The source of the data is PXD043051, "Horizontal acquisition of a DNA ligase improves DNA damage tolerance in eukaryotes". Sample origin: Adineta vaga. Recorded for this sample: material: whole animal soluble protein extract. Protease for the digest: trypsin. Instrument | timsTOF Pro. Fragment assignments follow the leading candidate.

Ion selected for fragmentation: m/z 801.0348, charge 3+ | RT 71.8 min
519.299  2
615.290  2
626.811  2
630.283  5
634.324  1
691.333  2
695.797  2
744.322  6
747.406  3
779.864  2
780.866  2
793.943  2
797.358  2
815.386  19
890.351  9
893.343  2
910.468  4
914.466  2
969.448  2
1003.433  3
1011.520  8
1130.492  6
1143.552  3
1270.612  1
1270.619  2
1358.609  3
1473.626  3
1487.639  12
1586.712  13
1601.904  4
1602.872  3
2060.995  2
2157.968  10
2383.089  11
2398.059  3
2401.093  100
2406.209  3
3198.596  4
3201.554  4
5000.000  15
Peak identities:
m/z 815.386: y6+
m/z 914.466: y7+ +V
m/z 969.448: y15++
m/z 2157.968: y17+ +GY
m/z 1143.552: y18++ +K
m/z 1130.492: b9+
m/z 615.290: b10++ +V
m/z 1358.609: b11+ +E
m/z 1487.639: b12+ +E
m/z 744.322: b12++
m/z 1586.712: b13+ +V
m/z 2401.093: p+
Call: DKGYDWEVHVEEVPPEMWR
Estimated confidence: 90%
Modifications: none
Share of listed intensity explained: 63%
Bond coverage: 8 of 18
Order not fixed by the main ion series: G3-Y4, D5-H9, P14-R19